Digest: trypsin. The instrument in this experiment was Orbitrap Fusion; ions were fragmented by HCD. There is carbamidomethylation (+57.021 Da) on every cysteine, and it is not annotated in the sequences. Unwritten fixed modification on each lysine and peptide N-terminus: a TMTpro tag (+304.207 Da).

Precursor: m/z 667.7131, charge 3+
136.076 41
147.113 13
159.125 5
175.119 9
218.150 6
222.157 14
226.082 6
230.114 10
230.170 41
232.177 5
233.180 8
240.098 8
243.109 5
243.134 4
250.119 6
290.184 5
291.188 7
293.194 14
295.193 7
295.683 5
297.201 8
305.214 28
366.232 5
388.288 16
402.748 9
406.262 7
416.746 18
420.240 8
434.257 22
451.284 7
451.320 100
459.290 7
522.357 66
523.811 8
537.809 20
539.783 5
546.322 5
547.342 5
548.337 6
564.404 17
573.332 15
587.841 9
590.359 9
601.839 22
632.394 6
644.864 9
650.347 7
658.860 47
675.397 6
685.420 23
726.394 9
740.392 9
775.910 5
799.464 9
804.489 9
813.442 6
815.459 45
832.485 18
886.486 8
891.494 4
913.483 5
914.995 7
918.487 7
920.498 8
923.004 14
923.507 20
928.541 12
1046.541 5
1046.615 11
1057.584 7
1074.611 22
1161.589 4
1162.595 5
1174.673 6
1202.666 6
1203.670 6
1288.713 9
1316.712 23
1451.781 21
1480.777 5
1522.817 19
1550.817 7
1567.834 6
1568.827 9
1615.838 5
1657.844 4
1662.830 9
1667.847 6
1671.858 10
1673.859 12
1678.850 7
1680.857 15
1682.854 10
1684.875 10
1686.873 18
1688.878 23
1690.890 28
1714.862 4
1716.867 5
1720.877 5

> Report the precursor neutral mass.
Result 2000.117 Da; calc: (m/z − 1.00728) × 3.

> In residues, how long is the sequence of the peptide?
A total of 11 residues.

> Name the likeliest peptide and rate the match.
ERIEIEQNYAK
Match confidence: firm

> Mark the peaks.
  136.076 Y immonium
  243.109 internal QN
  243.134 internal IE
  295.683 b_2^2+
  305.214 tag ion
  406.262 a_1
  416.746 b_4^2+
  434.257 b_1
  451.320 y_1
  522.357 y_2
  537.809 b_6^2+
  573.332 b_2-NH3
  590.359 b_2
  601.839 b_7^2+
  650.347 b_8-NH3^2+
  658.860 b_8^2+
  685.420 y_3
  740.392 b_9^2+
  775.910 b_10^2+
  799.464 y_4
  804.489 a_4
  815.459 b_4-NH3
  832.485 b_4
  928.541 b_5-NH3
  1046.615 a_6
  1057.584 b_6-NH3
  1074.611 b_6
  1174.673 a_7
  1202.666 b_7
  1203.670 b_7 isotope
  1288.713 a_8
  1316.712 b_8
  1522.817 a_10
  1550.817 b_10

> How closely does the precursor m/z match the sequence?
With a calculated m/z of 667.7135, the error comes to -0.7 ppm.

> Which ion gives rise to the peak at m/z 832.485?
It is b_4 at m/z 832.485: the first 4 residues (ERIE), charge 1+.

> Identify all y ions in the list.
y1, y2, y3 and y4.

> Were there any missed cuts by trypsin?
Yes; the enzyme missed 1, after R2.